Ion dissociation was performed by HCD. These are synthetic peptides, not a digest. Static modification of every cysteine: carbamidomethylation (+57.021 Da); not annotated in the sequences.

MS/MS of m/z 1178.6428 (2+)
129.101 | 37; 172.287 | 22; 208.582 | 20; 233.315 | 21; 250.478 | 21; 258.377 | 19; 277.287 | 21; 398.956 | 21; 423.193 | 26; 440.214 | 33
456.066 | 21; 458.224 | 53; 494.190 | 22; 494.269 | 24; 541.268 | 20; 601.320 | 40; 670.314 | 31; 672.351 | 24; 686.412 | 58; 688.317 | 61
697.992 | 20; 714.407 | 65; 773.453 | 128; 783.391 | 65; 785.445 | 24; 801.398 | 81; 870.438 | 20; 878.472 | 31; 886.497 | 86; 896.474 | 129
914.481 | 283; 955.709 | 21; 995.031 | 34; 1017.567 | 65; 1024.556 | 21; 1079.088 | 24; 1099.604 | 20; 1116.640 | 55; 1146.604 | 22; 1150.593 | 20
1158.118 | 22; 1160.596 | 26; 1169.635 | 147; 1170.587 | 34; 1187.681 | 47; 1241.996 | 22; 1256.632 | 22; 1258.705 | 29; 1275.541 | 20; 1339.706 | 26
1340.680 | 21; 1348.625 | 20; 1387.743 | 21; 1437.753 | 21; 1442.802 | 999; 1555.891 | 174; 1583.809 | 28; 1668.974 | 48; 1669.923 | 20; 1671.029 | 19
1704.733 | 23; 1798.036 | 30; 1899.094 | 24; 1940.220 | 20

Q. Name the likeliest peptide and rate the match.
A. EAKETELLPSAAVMISPSLITR
Match confidence: 99%
Not ruled out: n/a

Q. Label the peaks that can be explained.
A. 1442.802 is y14, 914.481 is b8, 1555.891 is y15, 1169.635 is parent-18^2, 896.474 is b8-18, 773.453 is y7, 801.398 is b7, 783.391 is b7-18, 1017.567 is y9, 688.317 is b6, 686.412 is y6, 1116.640 is y10, 458.224 is b4, 1668.974 is y16, 1187.681 is y11, 440.214 is b4-18, 670.314 is b6-18, 1798.036 is y17, 1258.705 is y12, 1583.809 is b15, 1339.706 is b13, 1899.094 is y18, 1099.604 is y10-17, 541.268 is b5-18

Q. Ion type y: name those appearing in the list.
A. y6, y7, y9, y10, y11, y12, y14, y15, y16, y17 and y18.